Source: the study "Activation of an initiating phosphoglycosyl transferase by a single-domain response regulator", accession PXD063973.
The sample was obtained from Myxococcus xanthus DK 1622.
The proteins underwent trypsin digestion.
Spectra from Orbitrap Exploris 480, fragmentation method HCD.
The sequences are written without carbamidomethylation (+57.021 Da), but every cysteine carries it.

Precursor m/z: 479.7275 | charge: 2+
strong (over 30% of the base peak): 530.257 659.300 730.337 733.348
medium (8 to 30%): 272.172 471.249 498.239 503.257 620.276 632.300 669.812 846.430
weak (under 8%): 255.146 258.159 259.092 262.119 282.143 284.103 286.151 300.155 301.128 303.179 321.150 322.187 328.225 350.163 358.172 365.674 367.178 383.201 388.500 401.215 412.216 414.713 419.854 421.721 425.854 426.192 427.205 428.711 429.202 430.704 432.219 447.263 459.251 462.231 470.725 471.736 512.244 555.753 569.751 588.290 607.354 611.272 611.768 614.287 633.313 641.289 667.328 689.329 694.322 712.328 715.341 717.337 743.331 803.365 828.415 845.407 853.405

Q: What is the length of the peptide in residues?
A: A total of 8 residues.

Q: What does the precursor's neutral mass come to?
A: Multiplying (m/z − 1.00728) by 2 gives a neutral mass of 957.440 Da.

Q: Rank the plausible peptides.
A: DLAEEEPR (confidence 0.99)

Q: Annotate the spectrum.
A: y(2) at 272.172 | y(3) at 401.215 | y(4) at 530.257 | y(5) at 659.300 | y(6) at 730.337 | y(6)++ at 365.674 | b(3) at 300.155 | b(4) at 429.202 | y(2)-NH3 at 255.146 | y(3)-H2O at 383.201 | y(4)-H2O at 512.244 | y(5)-H2O at 641.289 | y(5)-H2O++ at 321.150 | y(6)-H2O at 712.328 | b(3)-H2O at 282.143 | prec-H2O++ at 470.725 | int EE at 259.092

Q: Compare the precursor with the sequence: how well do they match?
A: The calculated m/z is 479.7274, so the error is +0.1 ppm.

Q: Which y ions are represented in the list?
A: y2, y3, y4, y5 and y6.